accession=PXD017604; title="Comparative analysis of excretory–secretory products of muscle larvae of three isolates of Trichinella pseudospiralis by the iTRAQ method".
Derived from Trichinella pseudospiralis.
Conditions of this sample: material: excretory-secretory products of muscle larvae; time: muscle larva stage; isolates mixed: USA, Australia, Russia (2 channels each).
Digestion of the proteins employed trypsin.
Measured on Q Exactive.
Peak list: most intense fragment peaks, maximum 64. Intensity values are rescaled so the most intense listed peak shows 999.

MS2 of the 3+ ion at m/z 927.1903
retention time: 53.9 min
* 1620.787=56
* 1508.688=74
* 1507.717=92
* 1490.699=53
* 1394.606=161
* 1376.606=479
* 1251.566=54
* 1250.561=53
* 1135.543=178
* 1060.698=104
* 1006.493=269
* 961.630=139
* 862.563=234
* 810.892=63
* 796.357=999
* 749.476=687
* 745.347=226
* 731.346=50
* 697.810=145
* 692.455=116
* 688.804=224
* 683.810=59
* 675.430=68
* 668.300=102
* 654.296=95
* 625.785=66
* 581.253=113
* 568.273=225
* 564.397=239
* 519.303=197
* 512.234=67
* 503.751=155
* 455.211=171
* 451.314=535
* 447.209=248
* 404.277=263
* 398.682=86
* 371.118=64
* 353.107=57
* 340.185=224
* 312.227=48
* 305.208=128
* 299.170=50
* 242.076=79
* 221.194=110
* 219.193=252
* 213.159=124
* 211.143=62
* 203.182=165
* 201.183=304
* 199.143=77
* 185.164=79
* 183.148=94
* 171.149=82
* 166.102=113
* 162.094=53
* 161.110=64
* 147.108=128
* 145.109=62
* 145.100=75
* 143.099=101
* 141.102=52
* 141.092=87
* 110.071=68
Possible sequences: {"[+304.2054]-VDC[+45.9877]QPLEDGSILVVVLGQLK[+304.2054]": "99%"}
PTMs: an iTRAQ 8-plex tag on the N-terminus, methylthio (MMTS) blocking on C3 and an iTRAQ 8-plex tag on K20
Chemical formula: C109[13C]14H211N29[15N]2O36S2
Theoretical neutral mass: 2778.5485 Da
Explained intensity: 63%
Backbone bonds with an ion: 17 of 19
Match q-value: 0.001
Source protein: NTF2-related export protein (ran-4, A0A0V1JL47)
Species: Trichinella pseudospiralis
Precursor neutral mass: 2778.549 Da
Order not shown by the fragments: P5-L6, G9-S10
Peak labels:
451.314	y1
564.397	y2
692.455	y3
749.476	y4
862.563	y5
961.630	y6
1060.698	y7
404.277	b1
519.303	b2
668.300	b3
796.357	b4
1006.493	b6
1135.543	b7
1250.561	b8
1394.606	b10
1507.717	b11
1620.787	b12
675.430	y3-NH3
1376.606	b10-H2O
171.149	int VV-CO
183.148	int PL-CO
185.164	int LV-CO
199.143	int VV
211.143	int PL
213.159	int LV
299.170	int LGQ
312.227	int LVV
340.185	int PLE
455.211	int PLED
512.234	int PLEDG
305.208	whole tag
1251.566	b8 iso1